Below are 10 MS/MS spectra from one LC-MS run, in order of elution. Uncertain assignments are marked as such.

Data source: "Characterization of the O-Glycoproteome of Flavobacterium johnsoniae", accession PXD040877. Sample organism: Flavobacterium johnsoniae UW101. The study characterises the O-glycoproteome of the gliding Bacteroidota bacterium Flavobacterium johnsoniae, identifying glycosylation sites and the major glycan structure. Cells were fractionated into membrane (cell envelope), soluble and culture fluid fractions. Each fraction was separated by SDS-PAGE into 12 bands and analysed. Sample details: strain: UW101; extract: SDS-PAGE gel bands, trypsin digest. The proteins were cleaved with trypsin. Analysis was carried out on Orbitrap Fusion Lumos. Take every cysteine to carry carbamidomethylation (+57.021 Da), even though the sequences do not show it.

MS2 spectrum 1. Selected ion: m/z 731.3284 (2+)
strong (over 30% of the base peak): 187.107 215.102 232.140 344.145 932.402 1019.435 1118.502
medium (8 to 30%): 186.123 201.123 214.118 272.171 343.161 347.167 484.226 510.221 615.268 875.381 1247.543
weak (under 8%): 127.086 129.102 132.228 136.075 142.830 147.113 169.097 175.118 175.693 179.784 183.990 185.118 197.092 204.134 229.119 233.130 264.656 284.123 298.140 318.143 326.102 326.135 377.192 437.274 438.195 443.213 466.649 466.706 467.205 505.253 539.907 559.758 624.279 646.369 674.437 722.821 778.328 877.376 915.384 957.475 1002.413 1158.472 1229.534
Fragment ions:
immonium Y	136.075
y1	175.118
a2	187.107
b2-H2O	197.092
int(VE-CO)	201.123
b2	215.102
int(VE)	229.119
y2	232.140
int(GPY)	318.143
b3-H2O	326.135
b3	344.145
y3	347.167
y7++	438.195
b4	443.213
y8++	466.706
y4	484.226
y9++	510.221
y10++	559.758
y5	615.268
y11++	624.279
y6	778.328
y7	875.381
y8-NH3	915.384
y8	932.402
y9-NH3	1002.413
y9	1019.435
y10	1118.502
y11-H2O	1229.534
y11	1247.543
Leading candidate: N[+0.9840]VEVSGPYMHDGR, 95%
Calculated mass: 1460.6354 Da
Order not fixed by the main ion series: N1-V2

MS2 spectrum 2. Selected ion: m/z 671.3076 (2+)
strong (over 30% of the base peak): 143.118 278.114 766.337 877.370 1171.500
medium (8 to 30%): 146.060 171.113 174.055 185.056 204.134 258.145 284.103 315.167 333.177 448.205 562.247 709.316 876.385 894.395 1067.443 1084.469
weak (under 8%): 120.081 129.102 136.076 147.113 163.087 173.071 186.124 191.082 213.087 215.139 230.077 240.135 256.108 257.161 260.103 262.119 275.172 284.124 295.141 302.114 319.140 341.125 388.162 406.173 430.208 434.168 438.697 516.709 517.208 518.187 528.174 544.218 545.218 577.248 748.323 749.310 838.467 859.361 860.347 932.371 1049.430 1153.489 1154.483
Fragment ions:
immonium F	120.081
y1-H2O	129.102
a2	143.118
y1	147.113
b2	171.113
y2-H2O	186.124
y2	204.134
int(ND)	230.077
b3-H2O	240.135
b3	258.145
int(SW[+3.9949]-H2O)	260.103
int(FN)	262.119
int(SW[+3.9949])	278.114
y3-H2O	315.167
int(W[+3.9949]Q)	319.140
y3	333.177
int(SW[+3.9949]Q-H2O)	388.162
int(SW[+3.9949]Q)	406.173
b4-H2O	430.208
int(GFND)	434.168
y8-H2O++	438.697
y4	448.205
y5-NH3	545.218
y5	562.247
y10-H2O++	577.248
y6	709.316
y7-H2O	748.323
y7-NH3	749.310
y7	766.337
y9-NH3	1067.443
y9	1084.469
y10-H2O	1153.489
y10-NH3	1154.483
y10	1171.500
Leading candidate: GISW[+3.9949]QGFNDEGK, 90%
Calculated mass: 1340.5997 Da
Order not fixed by the main ion series: G1-I2, W4-Q5

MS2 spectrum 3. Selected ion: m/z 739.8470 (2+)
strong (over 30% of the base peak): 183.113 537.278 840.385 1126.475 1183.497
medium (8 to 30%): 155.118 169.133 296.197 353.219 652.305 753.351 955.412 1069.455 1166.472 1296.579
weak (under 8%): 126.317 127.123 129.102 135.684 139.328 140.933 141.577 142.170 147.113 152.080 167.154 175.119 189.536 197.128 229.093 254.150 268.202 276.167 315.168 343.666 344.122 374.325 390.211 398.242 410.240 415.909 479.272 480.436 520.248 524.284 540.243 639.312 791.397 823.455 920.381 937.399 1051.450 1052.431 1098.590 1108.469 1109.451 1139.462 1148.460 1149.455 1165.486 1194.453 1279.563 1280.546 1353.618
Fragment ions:
a2	155.118
y1	175.119
b2	183.113
int(GGN)	229.093
a3	268.202
y2	276.167
b3	296.197
int(GGND)	344.122
b4	353.219
y3	390.211
b5	410.240
y4-NH3	520.248
b6	524.284
y4	537.278
b7	639.312
y5	652.305
y6	753.351
y7	840.385
y8-H2O	937.399
y8	955.412
y9-H2O	1051.450
y9-NH3	1052.431
y9	1069.455
y10-H2O	1108.469
y10-NH3	1109.451
y10	1126.475
y11-H2O	1165.486
y11-NH3	1166.472
y11	1183.497
y12-NH3	1279.563
y12	1296.579
Leading candidate: [+26.0157]-VGLGGNDSTDFNTR, 90%
Calculated mass: 1477.6797 Da
Order not fixed by the main ion series: V1-G2

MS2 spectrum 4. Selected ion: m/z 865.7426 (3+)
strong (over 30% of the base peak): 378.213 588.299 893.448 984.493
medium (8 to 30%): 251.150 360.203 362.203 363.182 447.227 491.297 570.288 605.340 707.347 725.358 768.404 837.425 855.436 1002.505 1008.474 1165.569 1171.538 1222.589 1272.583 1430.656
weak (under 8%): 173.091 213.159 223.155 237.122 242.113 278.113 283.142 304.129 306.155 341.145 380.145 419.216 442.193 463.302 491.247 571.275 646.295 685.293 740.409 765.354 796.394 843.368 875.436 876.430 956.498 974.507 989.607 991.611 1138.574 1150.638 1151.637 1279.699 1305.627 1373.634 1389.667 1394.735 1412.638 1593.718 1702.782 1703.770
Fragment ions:
y3-NH3++	173.091
a2	213.159
int(HL-CO)	223.155
y4-H2O++	237.122
int(HL)	251.150
int(NY)	278.113
int(PAH)	306.155
int(PEN)	341.145
b3-H2O	360.203
y3	362.203
y6++	363.182
b3	378.213
int(TYD)	380.145
b7-H2O++	419.216
int(PENT)	442.193
y8++	447.227
a4	463.302
y4	491.247
b4	491.297
y5-H2O	570.288
y5-NH3	571.275
y5	588.299
b5	605.340
int(PAHPEN)	646.295
y6-H2O	707.347
y6	725.358
a6	740.409
b6	768.404
y7	796.394
b7-H2O	837.425
b7	855.436
y8-H2O	875.436
y8	893.448
a8	974.507
b8-H2O	984.493
b8	1002.505
y9	1008.474
b9	1165.569
y10	1171.538
b10	1222.589
y11	1272.583
b11-H2O	1305.627
y12	1373.634
y13-H2O	1412.638
y13	1430.656
y14	1593.718
b14	1702.782
Leading candidate: [+26.0157]-LTHLNYSFYGTTYDPAHPENTK, 90%
Calculated mass: 2594.2078 Da
Order not fixed by the main ion series: L1-H3, N20-K22

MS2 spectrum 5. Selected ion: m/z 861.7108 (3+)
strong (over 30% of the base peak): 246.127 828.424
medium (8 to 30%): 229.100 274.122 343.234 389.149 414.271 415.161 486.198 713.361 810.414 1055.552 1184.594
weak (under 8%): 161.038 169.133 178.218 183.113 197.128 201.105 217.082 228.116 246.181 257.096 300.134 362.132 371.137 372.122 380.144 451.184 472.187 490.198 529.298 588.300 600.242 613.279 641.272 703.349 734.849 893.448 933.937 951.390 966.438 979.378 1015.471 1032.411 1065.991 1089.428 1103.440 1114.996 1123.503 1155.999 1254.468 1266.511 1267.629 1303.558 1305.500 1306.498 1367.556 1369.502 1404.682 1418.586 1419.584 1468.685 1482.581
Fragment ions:
int(PV-CO)	169.133
int(PV)	197.128
int(DT)	217.082
a2	246.127
y2	246.181
b2	274.122
int(PW[+15.9949])	300.134
y3	343.234
int(DTY-H2O)	362.132
b3-H2O	371.137
int(DTY)	380.144
b3	389.149
y4	414.271
int(PW[+15.9949]D)	415.161
int(DTYA)	451.184
b4-H2O	472.187
int(PW[+15.9949]DA)	486.198
b4	490.198
y5	529.298
y6-H2O	713.361
y13++	734.849
y7-H2O	810.414
y7	828.424
y10	1055.552
y11	1184.594
y12-CH4SO	1267.629
y13-CH4SO	1404.682
y13	1468.685
Leading candidate: CLDTYADFEHM[+15.9949]EGGIPW[+15.9949]DAPVK, 65%; alternatively CLDTYADFEHM[+15.9949]EGGIP[+15.9949]WDAPVK, 5%; alternatively anything else, 30%
Positional isomers that this scan does not fully resolve.

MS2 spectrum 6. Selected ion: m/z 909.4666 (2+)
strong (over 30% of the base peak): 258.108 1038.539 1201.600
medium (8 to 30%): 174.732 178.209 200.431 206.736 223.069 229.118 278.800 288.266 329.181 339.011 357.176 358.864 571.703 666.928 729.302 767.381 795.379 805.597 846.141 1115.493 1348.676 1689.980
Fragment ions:
int(EV)	229.118
b3	258.108
a4	329.181
b4	357.176
y9	1038.539
y10	1201.600
y11	1348.676
Leading candidate: GAEVLFYPTAIGW[+31.9898]HPK, 30%; alternatively anything else, 70%

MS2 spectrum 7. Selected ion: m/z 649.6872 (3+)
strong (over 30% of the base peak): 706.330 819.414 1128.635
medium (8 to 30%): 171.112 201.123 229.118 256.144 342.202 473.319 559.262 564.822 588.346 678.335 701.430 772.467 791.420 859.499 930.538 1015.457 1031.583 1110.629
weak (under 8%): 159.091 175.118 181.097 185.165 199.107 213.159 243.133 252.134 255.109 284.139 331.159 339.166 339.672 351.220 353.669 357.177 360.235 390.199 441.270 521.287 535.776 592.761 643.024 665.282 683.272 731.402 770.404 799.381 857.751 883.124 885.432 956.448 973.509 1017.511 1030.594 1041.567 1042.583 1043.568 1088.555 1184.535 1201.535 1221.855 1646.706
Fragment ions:
int(IG)	171.112
y1	175.118
int(PT-H2O)	181.097
int(PT)	199.107
int(LD-CO)	201.123
int(LD)	229.118
int(TASA)	331.159
int(LDI)	342.202
y6++	351.220
b5++	353.669
int(PTAS)	357.177
y3	360.235
y4	473.319
b9-H2O++	535.776
b4	559.262
y11++	564.822
y5	588.346
a5	678.335
y6	701.430
b5	706.330
y7	772.467
a6	791.420
b6	819.414
y8	859.499
y9	930.538
b8	1017.511
y10	1031.583
b9	1088.555
y11-H2O	1110.629
y11	1128.635
Leading candidate: [+26.0157]-DRFNFIPTASALDIGKR, 65%; alternatively anything else, 35%

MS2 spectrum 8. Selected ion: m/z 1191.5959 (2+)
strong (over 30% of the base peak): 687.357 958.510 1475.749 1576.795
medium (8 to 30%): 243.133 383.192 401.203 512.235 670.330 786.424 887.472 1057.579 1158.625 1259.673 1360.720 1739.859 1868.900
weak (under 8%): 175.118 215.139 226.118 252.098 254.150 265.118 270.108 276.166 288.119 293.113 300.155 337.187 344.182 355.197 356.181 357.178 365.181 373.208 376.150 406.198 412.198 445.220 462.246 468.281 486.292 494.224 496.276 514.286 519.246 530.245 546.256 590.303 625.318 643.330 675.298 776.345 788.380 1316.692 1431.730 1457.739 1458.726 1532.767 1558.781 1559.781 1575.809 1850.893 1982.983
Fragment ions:
y1	175.118
a2	215.139
int(PQ)	226.118
b2	243.133
int(YT)	265.118
int(EGT-H2O)	270.108
y2	276.166
int(EGT)	288.119
int(EY)	293.113
b3	300.155
int(TIE)	344.182
a4	373.208
b4-H2O	383.192
b4	401.203
int(IEY)	406.198
int(PQW)	412.198
y3-NH3	445.220
y3	462.246
a5	486.292
b5-H2O	496.276
b5	514.286
y4	590.303
b6-H2O	625.318
b6	643.330
y5-NH3	670.330
y5	687.357
y6	786.424
b7-H2O	788.380
y7	887.472
y8	958.510
y9	1057.579
y10	1158.625
y11	1259.673
y12	1360.720
y13-H2O	1457.739
y13-NH3	1458.726
y13	1475.749
y14-H2O	1558.781
y14-NH3	1559.781
y14	1576.795
y15	1739.859
y16-H2O	1850.893
y16	1868.900
Leading candidate: IEGTIEYTN[+0.9840]TTTVATVPQWTR, 99%
Calculated mass: 2381.1751 Da
Order not fixed by the main ion series: I1-E2

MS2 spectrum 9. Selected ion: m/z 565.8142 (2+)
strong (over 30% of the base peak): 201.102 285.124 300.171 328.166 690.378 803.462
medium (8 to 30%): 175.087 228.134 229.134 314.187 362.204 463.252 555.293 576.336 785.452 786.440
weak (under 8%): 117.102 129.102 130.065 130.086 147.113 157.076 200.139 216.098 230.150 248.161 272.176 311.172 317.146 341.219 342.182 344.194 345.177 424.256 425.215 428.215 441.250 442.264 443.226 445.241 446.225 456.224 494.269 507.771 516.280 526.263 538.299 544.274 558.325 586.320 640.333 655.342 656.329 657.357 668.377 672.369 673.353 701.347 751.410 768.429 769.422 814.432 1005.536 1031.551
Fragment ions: none made
Leading candidate: no confident match

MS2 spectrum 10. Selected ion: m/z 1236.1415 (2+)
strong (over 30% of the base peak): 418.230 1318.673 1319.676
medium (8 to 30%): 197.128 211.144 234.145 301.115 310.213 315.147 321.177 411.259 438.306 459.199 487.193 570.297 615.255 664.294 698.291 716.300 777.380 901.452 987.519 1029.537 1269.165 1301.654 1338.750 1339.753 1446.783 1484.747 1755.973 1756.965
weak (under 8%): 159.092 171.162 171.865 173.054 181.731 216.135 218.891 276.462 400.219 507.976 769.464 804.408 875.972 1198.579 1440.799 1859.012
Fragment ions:
immonium W	159.092
b2	173.054
int(PV)	197.128
int(PI)	211.144
y2-H2O	216.135
y2	234.145
b3	301.115
int(PVI)	310.213
int(QW)	315.147
y3	321.177
y4-H2O	400.219
int(TPVI)	411.259
y4	418.230
int(PVIK)	438.306
a4	459.199
b4	487.193
int(PILMD)	570.297
b5	615.255
y6	664.294
b6-H2O	698.291
b6	716.300
y7	777.380
y9	987.519
y12-NH3	1301.654
y12	1318.673
y12 iso1	1319.676
b13	1484.747
y16	1755.973
y16 iso1	1756.965
Leading candidate: N[+0.9840]GQWQTPVIKPYAPILMDPSSK, 95%
Calculated mass: 2470.2566 Da
Order not fixed by the main ion series: N1-G2, P7-K10, P11-A13, P14-I15, M17-D18, S21-K22